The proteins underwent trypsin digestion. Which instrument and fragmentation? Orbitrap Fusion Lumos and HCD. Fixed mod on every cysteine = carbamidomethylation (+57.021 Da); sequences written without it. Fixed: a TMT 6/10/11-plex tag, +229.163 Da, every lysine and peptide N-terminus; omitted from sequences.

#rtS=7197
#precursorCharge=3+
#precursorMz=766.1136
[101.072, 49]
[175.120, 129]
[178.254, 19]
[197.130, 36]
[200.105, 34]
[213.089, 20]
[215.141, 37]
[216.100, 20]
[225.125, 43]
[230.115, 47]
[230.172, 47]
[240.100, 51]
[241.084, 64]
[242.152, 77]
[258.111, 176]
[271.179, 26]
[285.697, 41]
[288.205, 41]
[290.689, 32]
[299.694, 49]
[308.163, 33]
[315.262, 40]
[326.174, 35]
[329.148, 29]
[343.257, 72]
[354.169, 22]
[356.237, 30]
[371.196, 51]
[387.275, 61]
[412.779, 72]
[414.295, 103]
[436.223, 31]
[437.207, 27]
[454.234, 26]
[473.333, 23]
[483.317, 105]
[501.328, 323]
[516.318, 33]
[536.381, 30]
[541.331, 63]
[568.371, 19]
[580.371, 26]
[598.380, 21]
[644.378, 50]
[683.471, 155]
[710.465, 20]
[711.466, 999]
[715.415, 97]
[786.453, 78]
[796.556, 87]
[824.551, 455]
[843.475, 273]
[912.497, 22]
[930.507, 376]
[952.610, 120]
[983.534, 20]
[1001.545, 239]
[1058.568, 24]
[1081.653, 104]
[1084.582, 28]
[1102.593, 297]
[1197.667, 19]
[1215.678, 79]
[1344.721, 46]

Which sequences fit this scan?
- IASPLIQELTASGAAQEVLR (prob. 0.99)

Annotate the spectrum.
Q immonium 101.072, y1 175.120, int LT-H2O 197.130, int AQ 200.105, int LT 215.141, int ASG 216.100, int QE-CO 230.115, tag ion 230.172, int QE-H2O 240.100, int IQ 242.152, int QE 258.111, y2-NH3 271.179, y2 288.205, a1 315.262, int AQE 329.148, b1 343.257, int IQE 371.196, y3 387.275, b2 414.295, a3 473.333, b3-H2O 483.317, b3 501.328, y4 516.318, b4-H2O 580.371, b4 598.380, y5 644.378, a5 683.471, b5 711.466, y6 715.415, y7 786.453, a6 796.556, b6 824.551, y8 843.475, y9-H2O 912.497, y9 930.507, b7 952.610, y10-H2O 983.534, y10 1001.545, b8 1081.653, y11-H2O 1084.582, y11 1102.593, y12-H2O 1197.667, y12 1215.678, y13 1344.721

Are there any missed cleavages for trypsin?
None were missed.